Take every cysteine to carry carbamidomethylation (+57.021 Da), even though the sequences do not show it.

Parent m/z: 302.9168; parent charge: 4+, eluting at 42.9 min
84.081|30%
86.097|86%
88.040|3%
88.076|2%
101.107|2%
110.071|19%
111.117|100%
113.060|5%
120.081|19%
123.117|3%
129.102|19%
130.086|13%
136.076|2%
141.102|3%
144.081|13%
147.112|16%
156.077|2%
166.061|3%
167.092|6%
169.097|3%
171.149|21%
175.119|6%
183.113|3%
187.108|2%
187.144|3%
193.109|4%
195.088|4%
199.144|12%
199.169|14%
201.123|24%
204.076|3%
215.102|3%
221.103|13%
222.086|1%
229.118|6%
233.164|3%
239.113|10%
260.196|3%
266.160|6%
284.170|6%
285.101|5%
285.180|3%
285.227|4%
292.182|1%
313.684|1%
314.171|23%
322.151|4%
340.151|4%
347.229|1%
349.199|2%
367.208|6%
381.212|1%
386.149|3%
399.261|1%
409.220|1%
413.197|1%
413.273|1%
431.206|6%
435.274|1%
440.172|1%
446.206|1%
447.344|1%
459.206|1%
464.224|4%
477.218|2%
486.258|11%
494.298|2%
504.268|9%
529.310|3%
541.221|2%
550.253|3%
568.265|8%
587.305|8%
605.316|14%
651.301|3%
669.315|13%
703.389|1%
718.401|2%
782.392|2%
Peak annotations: 147.112 is y1 +K | 284.170 is y2 +H | 431.206 is y3 +M[+15.9949] | 568.265 is y4 +H | 669.315 is y5 +T | 782.392 is y6 +I | 199.144 is b2 +VV | 314.171 is b3 +D | 129.102 is y1-H2O | 130.086 is y1-NH3 | 266.160 is y2-H2O | 367.208 is y3-CH4SO | 413.197 is y3-H2O | 504.268 is y4-CH4SO | 550.253 is y4-H2O | 605.316 is y5-CH4SO | 651.301 is y5-H2O | 718.401 is y6-CH4SO | 171.149 is a2 | 386.149 is internal THM[+15.9949] | 84.081 is imm. K-NH3 | 86.097 is imm. L/I | 88.040 is imm. D | 101.107 is imm. K | 110.071 is imm. H
Assignment: VVDLITHM[+15.9949]HK (99%)
Modifications: oxidation on M8
Calculated monoisotopic mass: 1207.6383 Da
Precursor error: -0.2 ppm
Bonds covered: 8 of 9
Source protein: Glyceraldehyde-3-phosphate dehydrogenase (P20287)
Protein positions: 325-334
Precursor neutral mass: 1207.638 Da

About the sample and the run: The sample under study is from Schistosoma mansoni. Digested with trypsin.